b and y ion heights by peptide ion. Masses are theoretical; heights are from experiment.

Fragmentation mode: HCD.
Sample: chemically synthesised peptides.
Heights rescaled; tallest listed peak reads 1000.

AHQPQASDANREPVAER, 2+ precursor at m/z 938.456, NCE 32
* 175.119 = 600 <y1>
* 209.103 = 740 <b2>
* 304.162 = 50 <y2>
* 337.162 = 1000 <b3>
* 375.199 = 80 <y3>
* 521.275 = 140 <y9 2+>
* 562.273 = 40 <b5>
* 571.320 = 610 <y5>
* 633.310 = 70 <b6>
* 657.823 = 30 <y12 2+>
* 700.362 = 140 <y6>
* 720.342 = 30 <b7>
* 770.379 = 760 <y14 2+>
* 786.879 = 30 <b15 2+>
* 834.408 = 250 <y15 2+>
* 835.369 = 420 <b8>
* 851.401 = 40 <b16 2+>
* 856.464 = 40 <y7>
* 902.938 = 90 <y16 2+>
* 906.406 = 50 <b9>
* 970.506 = 20 <y8>
* 1020.449 = 30 <b10>
* 1041.544 = 530 <y9>
* 1156.571 = 30 <y10>
* 1176.550 = 80 <b11>
* 1305.593 = 260 <b12>
* 1539.751 = 110 <y14>
* 1701.794 = 230 <b16>

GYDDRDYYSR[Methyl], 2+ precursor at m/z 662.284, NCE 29
* 189.135 = 180 <y1>
* 221.092 = 40 <b2>
* 276.167 = 20 <y2>
* 437.214 = 480 <y6 2+>
* 494.728 = 1000 <y7 2+>
* 552.241 = 110 <y8 2+>
* 602.293 = 160 <y4>
* 633.773 = 30 <y9 2+>
* 717.320 = 70 <y5>
* 722.274 = 150 <b6>
* 885.337 = 20 <b7>
* 1048.401 = 30 <b8>
* 1135.433 = 80 <b9>

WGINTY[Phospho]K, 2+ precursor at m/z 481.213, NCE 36
* 147.113 = 220 <y1>
* 244.108 = 360 <b2>
* 357.192 = 40 <b3>
* 390.142 = 1000 <y2>
* 491.190 = 690 <y3>
* 605.233 = 690 <y4>
* 718.317 = 200 <y5>
* 775.339 = 600 <y6>

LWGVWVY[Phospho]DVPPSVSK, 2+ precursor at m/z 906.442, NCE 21
* 300.171 = 120 <b2>
* 357.192 = 130 <b3>
* 456.261 = 270 <b4>
* 517.298 = 90 <y5>
* 614.351 = 1000 <y6>
* 642.340 = 70 <b5>
* 678.815 = 110 <y11 2+>
* 741.408 = 90 <b6>
* 756.860 = 80 <y13 2+>
* 849.900 = 90 <y14 2+>
* 1071.476 = 260 <y9>
* 1170.544 = 270 <y10>
* 1198.533 = 380 <b9>
* 1356.624 = 640 <y11>

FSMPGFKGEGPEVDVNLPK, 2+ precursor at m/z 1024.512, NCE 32
* 147.113 = 100 <y1>
* 235.108 = 120 <b2>
* 244.166 = 1000 <y2>
* 357.250 = 140 <y3>
* 471.293 = 140 <y4>
* 570.361 = 220 <y5>
* 667.291 = 40 <b6>
* 685.388 = 80 <y6>
* 691.370 = 100 <y13 2+>
* 739.835 = 100 <b14 2+>
* 841.941 = 880 <y16 2+>
* 846.390 = 60 <b16 2+>
* 852.407 = 60 <b8>
* 902.932 = 80 <b17 2+>
* 907.461 = 120 <y17 2+>
* 981.450 = 120 <b9>
* 1010.552 = 100 <y9>
* 1038.471 = 60 <b10>
* 1067.573 = 200 <y10>
* 1196.616 = 20 <y11>
* 1253.637 = 320 <y12>
* 1363.635 = 40 <b13>
* 1381.732 = 80 <y13>
* 1478.662 = 60 <b14>
* 1682.875 = 40 <y16>

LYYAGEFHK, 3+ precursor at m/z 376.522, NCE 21
* 147.113 = 40 <y1>
* 216.124 = 30 <y3 2+>
* 277.155 = 140 <b2>
* 284.172 = 40 <y2>
* 309.156 = 40 <y5 2+>
* 344.674 = 110 <y6 2+>
* 426.206 = 1000 <y7 2+>
* 431.240 = 80 <y3>
* 440.218 = 20 <b3>
* 507.738 = 770 <y8 2+>
* 560.283 = 40 <y4>
* 617.304 = 510 <y5>
* 688.341 = 690 <y6>
* 851.405 = 90 <y7>

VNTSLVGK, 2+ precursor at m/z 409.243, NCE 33
* 147.113 = 400 <y1>
* 204.134 = 1000 <y2>
* 214.119 = 390 <b2>
* 303.203 = 900 <y3>
* 315.166 = 40 <b3>
* 416.287 = 340 <y4>
* 503.319 = 410 <y5>
* 515.282 = 60 <b5>
* 604.366 = 680 <y6>
* 614.351 = 80 <b6>
* 718.409 = 700 <y7>

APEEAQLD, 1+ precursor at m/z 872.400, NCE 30
* 134.045 = 90 <y1>
* 169.097 = 230 <b2>
* 298.140 = 250 <b3>
* 427.182 = 1000 <b4>
* 498.219 = 540 <b5>
* 626.278 = 610 <b6>
* 739.362 = 310 <b7>
* 801.362 = 100 <y7>